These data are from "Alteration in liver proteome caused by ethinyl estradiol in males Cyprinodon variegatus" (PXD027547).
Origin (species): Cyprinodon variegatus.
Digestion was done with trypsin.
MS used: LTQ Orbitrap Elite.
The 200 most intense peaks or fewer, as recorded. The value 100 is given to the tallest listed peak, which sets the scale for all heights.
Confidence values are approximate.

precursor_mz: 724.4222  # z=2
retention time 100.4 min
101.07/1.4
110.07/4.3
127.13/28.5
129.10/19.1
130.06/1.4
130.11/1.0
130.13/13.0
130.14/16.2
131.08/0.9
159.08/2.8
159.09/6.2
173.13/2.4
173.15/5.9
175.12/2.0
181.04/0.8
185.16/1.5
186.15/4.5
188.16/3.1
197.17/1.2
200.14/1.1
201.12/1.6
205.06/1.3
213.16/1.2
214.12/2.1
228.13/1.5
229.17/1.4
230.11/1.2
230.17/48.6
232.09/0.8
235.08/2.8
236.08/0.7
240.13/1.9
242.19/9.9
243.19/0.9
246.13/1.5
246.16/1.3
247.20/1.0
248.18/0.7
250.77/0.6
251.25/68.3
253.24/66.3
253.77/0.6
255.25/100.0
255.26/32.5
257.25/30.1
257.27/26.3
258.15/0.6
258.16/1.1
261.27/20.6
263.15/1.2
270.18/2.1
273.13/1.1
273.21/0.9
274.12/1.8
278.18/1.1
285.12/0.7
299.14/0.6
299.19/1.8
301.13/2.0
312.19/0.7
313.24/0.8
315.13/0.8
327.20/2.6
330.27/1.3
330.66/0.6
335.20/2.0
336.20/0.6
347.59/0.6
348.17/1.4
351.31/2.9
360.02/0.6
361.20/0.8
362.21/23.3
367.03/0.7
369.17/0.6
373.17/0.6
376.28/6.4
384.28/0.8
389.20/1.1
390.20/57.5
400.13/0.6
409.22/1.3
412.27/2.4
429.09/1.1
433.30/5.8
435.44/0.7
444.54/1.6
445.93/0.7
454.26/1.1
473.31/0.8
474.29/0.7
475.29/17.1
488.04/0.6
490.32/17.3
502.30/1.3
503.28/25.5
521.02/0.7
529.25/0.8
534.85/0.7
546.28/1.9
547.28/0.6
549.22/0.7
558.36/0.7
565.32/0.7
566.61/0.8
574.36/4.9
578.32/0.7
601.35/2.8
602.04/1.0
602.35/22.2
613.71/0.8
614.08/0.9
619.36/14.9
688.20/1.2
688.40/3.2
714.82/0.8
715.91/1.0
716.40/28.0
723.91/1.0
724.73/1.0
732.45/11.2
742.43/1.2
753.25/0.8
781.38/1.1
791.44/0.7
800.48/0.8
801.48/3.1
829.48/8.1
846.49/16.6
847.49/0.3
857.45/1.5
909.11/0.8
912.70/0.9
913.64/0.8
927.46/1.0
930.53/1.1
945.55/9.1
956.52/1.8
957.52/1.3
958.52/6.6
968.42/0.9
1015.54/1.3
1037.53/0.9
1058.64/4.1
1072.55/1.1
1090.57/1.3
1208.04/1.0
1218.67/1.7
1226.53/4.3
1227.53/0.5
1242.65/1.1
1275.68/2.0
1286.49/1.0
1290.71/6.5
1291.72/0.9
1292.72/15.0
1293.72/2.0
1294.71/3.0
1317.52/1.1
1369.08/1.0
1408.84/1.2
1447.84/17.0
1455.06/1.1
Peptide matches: {"[TMT6plex]-C[Carbamidomethyl]IVNLEGGK[TMT6plex]": "confident"}
Modified residues: a TMT 6/10/11-plex tag on the N-terminus, carbamidomethylation on C1 and a TMT 6/10/11-plex tag on K9
Molecular formula: C57[13C]8H112N14[15N]2O18S
Calculated mass: 1446.8270 Da
Error: +1.9 ppm
Protein match: Fatty acid-binding protein, liver-type (A0A3Q2GN34)
Neutral mass: 1446.830 Da
Order taken from the database: none
Assigned peaks:
reporter	127.13
reporter	130.13
reporter	130.14
intact tag	230.17
internal IVN	327.20
a1	362.21
y1	376.28
b1	390.20
y2	433.30
a2	475.29
y3	490.32
b2	503.28
a3	574.36
y4-18	601.35
b3	602.35
y4	619.36
a4	688.40
p-17^2	715.91
b4	716.40
y5	732.45
a5	801.48
b5	829.48
y6	846.49
y6 13C	847.49
a6	930.53
y7	945.55
b6	958.52
b7	1015.54
y8	1058.64
p	1447.84